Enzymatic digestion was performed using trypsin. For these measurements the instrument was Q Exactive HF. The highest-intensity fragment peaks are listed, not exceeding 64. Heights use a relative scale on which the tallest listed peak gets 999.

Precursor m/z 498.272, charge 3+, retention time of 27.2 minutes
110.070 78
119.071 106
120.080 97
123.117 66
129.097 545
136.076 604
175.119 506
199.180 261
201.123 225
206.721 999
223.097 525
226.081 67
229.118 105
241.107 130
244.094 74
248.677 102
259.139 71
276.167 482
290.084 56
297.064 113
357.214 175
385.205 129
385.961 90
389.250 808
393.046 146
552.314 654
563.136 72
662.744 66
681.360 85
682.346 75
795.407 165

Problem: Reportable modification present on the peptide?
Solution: No, there is none to report.

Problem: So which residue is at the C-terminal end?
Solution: Residue: arginine (R).

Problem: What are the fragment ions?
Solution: 136.076 [immonium Y], 175.119 [y1], 201.123 [internal DI-CO], 226.081 [internal EN-H2O], 229.118 [internal DI], 244.094 [internal EN], 259.139 [y2-NH3], 276.167 [y2], 357.214 [b3], 389.250 [y3], 552.314 [y4], 681.360 [y5], 795.407 [y6]

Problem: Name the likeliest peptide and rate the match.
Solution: IKDIVENEYITR
P(correct): 99%